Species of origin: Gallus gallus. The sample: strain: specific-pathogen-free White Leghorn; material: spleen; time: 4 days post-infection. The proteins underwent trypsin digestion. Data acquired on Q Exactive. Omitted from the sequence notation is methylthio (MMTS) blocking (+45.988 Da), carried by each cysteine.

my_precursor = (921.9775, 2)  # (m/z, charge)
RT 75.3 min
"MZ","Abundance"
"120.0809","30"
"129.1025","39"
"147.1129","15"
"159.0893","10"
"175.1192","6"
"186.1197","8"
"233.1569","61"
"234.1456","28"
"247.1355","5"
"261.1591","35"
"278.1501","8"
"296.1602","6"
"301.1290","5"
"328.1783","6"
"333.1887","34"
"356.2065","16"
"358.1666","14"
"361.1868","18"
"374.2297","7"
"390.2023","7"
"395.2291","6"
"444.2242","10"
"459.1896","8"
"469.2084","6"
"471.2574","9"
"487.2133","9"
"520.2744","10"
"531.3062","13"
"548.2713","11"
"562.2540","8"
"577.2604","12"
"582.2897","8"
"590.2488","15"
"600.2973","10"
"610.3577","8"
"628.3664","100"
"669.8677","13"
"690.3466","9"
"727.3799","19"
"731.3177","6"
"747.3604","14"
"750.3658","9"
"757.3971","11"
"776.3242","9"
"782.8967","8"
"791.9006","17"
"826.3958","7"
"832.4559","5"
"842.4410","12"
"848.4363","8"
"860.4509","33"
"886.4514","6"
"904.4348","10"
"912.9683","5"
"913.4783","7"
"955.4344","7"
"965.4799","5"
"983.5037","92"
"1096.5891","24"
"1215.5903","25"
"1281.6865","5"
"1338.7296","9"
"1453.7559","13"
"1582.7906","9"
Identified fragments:
mz,ion
147.1129,y1 +K
234.1456,y2 +S
531.3062,y5 +PTV
628.3664,y6 +P
886.4514,y8 +EE
983.5037,y9 +P
1096.5891,y10 +L
1338.7296,y13 +GGK
669.8677,y13++
1453.7559,y14 +N(deam)
727.3799,y14++
1582.7906,y15 +E
791.9006,y15++
848.4363,y16++ +L
261.1591,b2 +FL
390.2023,b3 +E
562.2540,b5 +N(deam)G
747.3604,b7 +GK
860.4509,b8 +L
1215.5903,b11 +PEE
129.1025,y1-H2O
610.3577,y6-H2O
782.8967,y15-H2O++
487.2133,b4-H2O
842.4410,b8-H2O
832.4559,a8
912.9683,p-H2O++
278.1501,int PPT-H2O
296.1602,int PPT
395.2291,int PPTV
120.0809,Imm-F
Call: FLEN(deam)GGKLPEEPPTVSK
ID confidence: 99%
Alternatives: nothing close
Modified residues: deamidation on N4 | Chemical formula: C83H131N19O28 | Theoretical neutral mass: 1841.9411 Da | Mass error: -0.4 ppm | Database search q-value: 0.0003 | Protein match: protein disulfide-isomerase (PDIA2, A0A1D5PKM6) | Taxon: Gallus gallus | Observed mass: 1841.940 Da